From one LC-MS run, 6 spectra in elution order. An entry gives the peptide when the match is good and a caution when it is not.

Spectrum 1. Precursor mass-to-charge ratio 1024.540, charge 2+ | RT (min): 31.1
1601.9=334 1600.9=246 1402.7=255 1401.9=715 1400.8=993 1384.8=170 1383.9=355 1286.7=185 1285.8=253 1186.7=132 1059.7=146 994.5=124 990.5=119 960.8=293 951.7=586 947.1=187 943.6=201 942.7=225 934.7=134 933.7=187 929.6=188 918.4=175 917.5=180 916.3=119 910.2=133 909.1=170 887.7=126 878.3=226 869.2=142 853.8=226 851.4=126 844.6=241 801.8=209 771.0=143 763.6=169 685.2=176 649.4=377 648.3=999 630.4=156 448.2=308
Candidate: FDTLVGERGAQLSGGQKQR as its M+1 isotope
Confidence in the match: 60%
Competing matches: RGPLWNHEDVSAKNPSIK (15%)
Neutral mass: 2047.065 Da (M+1 peak)
Assignments under the best match: {"1285.8": "y12+", "1286.7": "y12+ isotope"}

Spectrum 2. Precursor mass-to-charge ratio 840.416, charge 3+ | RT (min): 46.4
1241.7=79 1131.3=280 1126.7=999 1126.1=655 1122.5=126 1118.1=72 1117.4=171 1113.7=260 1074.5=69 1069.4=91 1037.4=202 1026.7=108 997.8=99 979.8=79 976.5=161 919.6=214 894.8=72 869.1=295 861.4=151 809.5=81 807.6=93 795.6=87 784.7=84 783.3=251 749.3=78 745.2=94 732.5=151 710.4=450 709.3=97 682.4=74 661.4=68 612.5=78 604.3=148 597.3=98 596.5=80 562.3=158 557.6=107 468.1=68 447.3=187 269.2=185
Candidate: unidentified
Neutral mass: 2518.226 Da

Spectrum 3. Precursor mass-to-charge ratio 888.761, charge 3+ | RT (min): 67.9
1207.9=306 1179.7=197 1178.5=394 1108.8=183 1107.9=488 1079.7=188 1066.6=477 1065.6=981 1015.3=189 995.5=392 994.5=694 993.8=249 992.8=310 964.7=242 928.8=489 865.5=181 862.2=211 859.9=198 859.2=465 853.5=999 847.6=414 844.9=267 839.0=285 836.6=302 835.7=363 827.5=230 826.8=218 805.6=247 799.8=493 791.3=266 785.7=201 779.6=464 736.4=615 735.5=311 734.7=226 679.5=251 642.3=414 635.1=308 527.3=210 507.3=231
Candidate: RLQEDKEQMAQQLAEETQGFQR as its M+1 isotope
Confidence in the match: 35%
Competing matches: RLQEDKEQMAQQ(+0.98)LAEETQGFQR (20%); RLQEDKEQ(+0.98)MAQQLAEETQGFQR (15%); RLQEDKEQMAQ(+0.98)QLAEETQGFQR (15%)
Neutral mass: 2663.261 Da (M+1 peak)
Assignments under the best match: {"507.3": "y4+", "527.3": "b4+", "642.3": "b5+", "679.5": "b11++", "736.4": "y6+", "799.8": "b13++", "835.7": "b14++", "865.5": "y7+", "964.7": "b16++", "994.5": "y8+", "995.5": "y8+ isotope", "1015.3": "b17++", "1065.6": "y9+", "1066.6": "y9+ isotope", "1107.9": "b19++", "1178.5": "y10+", "1179.7": "y10+ isotope"}

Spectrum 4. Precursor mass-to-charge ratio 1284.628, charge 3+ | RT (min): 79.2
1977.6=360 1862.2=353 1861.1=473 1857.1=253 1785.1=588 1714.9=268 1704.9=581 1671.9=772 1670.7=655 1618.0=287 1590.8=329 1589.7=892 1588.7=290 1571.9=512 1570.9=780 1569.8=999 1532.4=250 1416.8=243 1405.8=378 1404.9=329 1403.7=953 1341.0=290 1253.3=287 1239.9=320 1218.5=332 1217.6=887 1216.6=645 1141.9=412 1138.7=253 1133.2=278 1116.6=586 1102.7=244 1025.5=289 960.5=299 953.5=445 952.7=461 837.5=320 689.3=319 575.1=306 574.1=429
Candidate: SAGQENLETLKSPETQAPLWTPEEIN(+0.98)QGAMNPLEK
Confidence in the match: 15%
Competing matches: SAGQENLETLKSPETQAPLWTPEEINQGAMN(+0.98)PLEK (10%); SAGQENLETLKSPETQAPLWTPEEINQGAMNPLEK as its M+1 isotope (10%); SAGQENLETLKSPETQAPLWTPEEINQ(+0.98)GAMNPLEK (5%)
Neutral mass: 3850.862 Da
Assignments under the best match: {"1025.5": "b10-H2O+ or y18-H2O++", "1102.7": "y10+", "1141.9": "b21++", "1341.0": "y24++", "1618.0": "b30-H2O++", "1671.9": "y15+", "1785.1": "b17+"}

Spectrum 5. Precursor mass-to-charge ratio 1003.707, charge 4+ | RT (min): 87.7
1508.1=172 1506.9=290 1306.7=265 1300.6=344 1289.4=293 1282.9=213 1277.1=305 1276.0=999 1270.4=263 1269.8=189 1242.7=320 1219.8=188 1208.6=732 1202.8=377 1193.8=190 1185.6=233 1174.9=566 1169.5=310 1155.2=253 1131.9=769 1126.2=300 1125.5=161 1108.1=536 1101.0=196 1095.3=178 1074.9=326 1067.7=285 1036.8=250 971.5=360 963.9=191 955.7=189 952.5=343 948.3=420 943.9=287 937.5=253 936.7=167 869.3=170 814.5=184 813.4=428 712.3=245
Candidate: GETTTEAVDAATAEKVFKQYANDNGVDGEWTYDDATK as its M+1 isotope
Confidence in the match: 65%
Competing matches: GETTTEAVDAATAEKVFKQYANDN(+0.98)GVDGEWTYDDATK (20%)
Neutral mass: 4010.799 Da (M+1 peak)
Assignments under the best match: {"712.3": "y6+", "813.4": "y7+", "814.5": "y7+ isotope", "955.7": "y25+++", "1036.8": "y28+++", "1074.9": "y29+++", "1108.1": "y30+++", "1131.9": "y31+++", "1174.9": "y32+++", "1185.6": "y10+", "1208.6": "y33+++", "1276.0": "y35+++", "1300.6": "y11+", "1306.7": "b25++", "1506.9": "b29++"}

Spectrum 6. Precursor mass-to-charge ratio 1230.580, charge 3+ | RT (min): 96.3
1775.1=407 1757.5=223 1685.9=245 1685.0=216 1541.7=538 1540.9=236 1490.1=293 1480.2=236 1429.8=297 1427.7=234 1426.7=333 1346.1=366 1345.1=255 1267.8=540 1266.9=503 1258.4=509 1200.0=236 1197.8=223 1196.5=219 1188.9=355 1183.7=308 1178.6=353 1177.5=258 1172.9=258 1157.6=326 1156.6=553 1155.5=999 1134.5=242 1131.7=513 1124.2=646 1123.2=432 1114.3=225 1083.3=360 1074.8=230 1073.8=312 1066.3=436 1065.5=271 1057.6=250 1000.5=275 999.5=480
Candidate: none found
Neutral mass: 3688.718 Da

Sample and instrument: The sample is from Homo sapiens. Experimental condition: material: cancer cells. Peptides were generated by digestion with trypsin. Fragmentation: CID; instrument: LTQ Orbitrap Velos. Fragment tolerance: 0.5 m/z.